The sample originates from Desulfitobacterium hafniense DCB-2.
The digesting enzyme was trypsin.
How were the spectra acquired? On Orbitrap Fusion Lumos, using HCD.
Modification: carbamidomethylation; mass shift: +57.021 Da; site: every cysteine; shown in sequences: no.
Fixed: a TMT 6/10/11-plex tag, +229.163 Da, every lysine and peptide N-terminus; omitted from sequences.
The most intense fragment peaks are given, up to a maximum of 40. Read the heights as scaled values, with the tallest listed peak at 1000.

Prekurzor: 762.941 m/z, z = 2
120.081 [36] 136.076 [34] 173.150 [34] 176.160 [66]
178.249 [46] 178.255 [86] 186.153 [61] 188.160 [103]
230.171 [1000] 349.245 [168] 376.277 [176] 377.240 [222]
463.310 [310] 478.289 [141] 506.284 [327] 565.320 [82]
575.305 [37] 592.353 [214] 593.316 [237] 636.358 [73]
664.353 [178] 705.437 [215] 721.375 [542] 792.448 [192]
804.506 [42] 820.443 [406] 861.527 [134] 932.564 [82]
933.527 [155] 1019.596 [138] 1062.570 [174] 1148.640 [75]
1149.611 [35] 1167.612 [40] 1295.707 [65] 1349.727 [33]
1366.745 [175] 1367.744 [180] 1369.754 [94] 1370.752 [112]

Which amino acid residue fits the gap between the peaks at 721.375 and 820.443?
A residue mass of 99.068, that of valine (V), matches the observed gap of 99.068.

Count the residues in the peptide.
10 residues.

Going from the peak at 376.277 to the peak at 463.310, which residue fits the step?
Spacing 87.033 -> serine (S), residue mass 87.032.

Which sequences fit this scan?
FESAGVIESK - 99%

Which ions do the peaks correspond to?
120.081	immonium F
230.171	intact tag
349.245	a1+
376.277	y1+
377.240	b1+
463.310	y2+
478.289	a2+
506.284	b2+
565.320	a3+
575.305	b3-H2O+
592.353	y3+
593.316	b3+
636.358	a4+
664.353	b4+
705.437	y4+
721.375	b5+
792.448	a6+
804.506	y5+
820.443	b6+
861.527	y6+
932.564	y7+
933.527	b7+
1019.596	y8+
1062.570	b8+
1148.640	y9+
1149.611	b9+